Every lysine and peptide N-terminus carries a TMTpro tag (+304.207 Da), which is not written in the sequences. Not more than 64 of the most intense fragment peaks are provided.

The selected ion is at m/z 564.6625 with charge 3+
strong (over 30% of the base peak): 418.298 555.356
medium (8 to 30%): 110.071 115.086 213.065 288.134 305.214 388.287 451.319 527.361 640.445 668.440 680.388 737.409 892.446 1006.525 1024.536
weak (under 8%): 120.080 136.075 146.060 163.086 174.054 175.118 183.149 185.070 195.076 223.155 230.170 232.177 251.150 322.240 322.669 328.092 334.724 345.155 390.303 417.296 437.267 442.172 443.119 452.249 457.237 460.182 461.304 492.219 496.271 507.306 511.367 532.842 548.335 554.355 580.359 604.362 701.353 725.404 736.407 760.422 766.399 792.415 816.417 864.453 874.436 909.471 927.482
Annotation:
y1 451.319
y3 680.388
y4 737.409
y5 927.482
y6 1024.536
b1 418.298
b2 555.356
b3 668.440
b3++ 334.724
y2-NH3 548.335
y5-H2O 909.471
y6-H2O 1006.525
a1 390.303
a2 527.361
a3 640.445
int(HI-CO) 223.155
int(HI) 251.150
int(PW(kyn)) 288.134
int(PW(kyn)G) 345.155
int(PW(kyn)GD) 460.182
imm. H 110.071
cleaved tag 305.214
Match: LHIPW(kyn)GDNK (prob. 90%)
Error: +0.3 ppm; Bond coverage: 7 of 8; Organism: Mus musculus; Measured neutral mass: 1690.966 Da; Order not fixed by the main ion series: D7-N8

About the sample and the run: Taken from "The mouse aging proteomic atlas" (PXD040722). The sample under study is from Mus musculus. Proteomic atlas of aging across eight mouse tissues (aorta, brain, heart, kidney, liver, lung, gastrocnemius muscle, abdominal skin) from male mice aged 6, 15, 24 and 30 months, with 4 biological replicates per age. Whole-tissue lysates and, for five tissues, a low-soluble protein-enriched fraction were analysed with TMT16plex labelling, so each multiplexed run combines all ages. Tissue pulverised in liquid nitrogen; whole-tissue lysate in Laemmli buffer or low-soluble fraction after SDS/water washes; S-Trap trypsin digestion, TMT16plex labelling, high-pH RP fractionation; nano-LC C18 on Orbitrap Fusion Lumos, positive DDA. The proteins were cleaved with trypsin. Run on Orbitrap Fusion Lumos.